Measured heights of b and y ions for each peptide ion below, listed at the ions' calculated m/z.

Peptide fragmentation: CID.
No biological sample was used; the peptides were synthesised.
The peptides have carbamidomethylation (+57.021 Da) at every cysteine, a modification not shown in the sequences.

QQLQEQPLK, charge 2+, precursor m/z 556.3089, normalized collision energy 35
243.1577	2	y(4)^2
257.1244	7	b(2)
260.1969	2	y(2)
307.6790	1	y(5)^2
357.2496	100	y(3)
370.2085	11	b(3)
371.7083	12	y(6)^2
428.2504	32	y(7)^2
485.3082	53	y(4)
492.2797	1	y(8)^2
498.2671	2	b(4)
614.3508	89	y(5)
627.3097	9	b(5)
742.4094	56	y(6)
755.3682	12	b(6)
852.4210	1	b(7)
855.4935	41	y(7)
965.5051	5	b(8)
983.5520	1	y(8)

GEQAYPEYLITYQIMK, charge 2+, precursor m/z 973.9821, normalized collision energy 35
278.1533	1	y(2)
315.1299	2	b(3)
386.1670	5	b(4)
391.2374	1	y(3)
505.2912	1	y(8)^2
519.2960	2	y(4)
549.2303	24	b(5)
646.2831	1	b(6)
651.3441	1	y(10)^2
682.3593	4	y(5)
699.8705	1	y(11)^2
775.3257	1	b(7)
781.4022	4	y(12)^2
783.4069	9	y(6)
816.9207	1	y(13)^2
896.4910	6	y(7)
938.3890	3	b(8)
945.4713	1	y(15)^2
1009.5751	5	y(8)
1051.4731	4	b(9)
1164.5571	5	b(10)
1172.6384	3	y(9)
1265.6049	3	b(11)
1301.6810	2	y(10)
1398.7338	100	y(11)
1428.6682	2	b(12)
1556.7268	1	b(13)
1561.7971	7	y(12)
1632.8342	2	y(13)
1669.8108	1	b(14)
1760.8928	1	y(14)
1800.8513	1	b(15)

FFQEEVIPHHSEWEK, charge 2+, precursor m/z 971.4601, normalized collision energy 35
276.1554	1	y(2)
295.1441	1	b(2)
423.2027	3	b(3)
462.2347	3	y(3)
525.2436	1	y(8)^2
552.2453	3	b(4)
564.2797	1	b(9)^2
581.7856	1	y(9)^2
591.2773	1	y(4)
631.3198	1	y(10)^2
678.3093	6	y(5)
681.2878	5	b(5)
695.8411	1	y(11)^2
740.8464	1	b(12)^2
760.3624	1	y(12)^2
780.3563	15	b(6)
815.3682	14	y(6)
824.3917	4	y(13)^2
833.8860	3	b(13)^2
893.4404	14	b(7)
897.9259	3	y(14)^2
898.4073	13	b(14)^2
952.4272	4	y(7)
990.4931	1	b(8)
1049.4799	100	y(8)
1127.5520	4	b(9)
1162.5640	19	y(9)
1261.6324	8	y(10)
1264.6110	4	b(10)
1351.6429	1	b(11)
1390.6750	4	y(11)
1480.6855	3	b(12)
1519.7175	3	y(12)
1647.7761	1	y(13)
1666.7649	2	b(13)
1795.8075	1	b(14)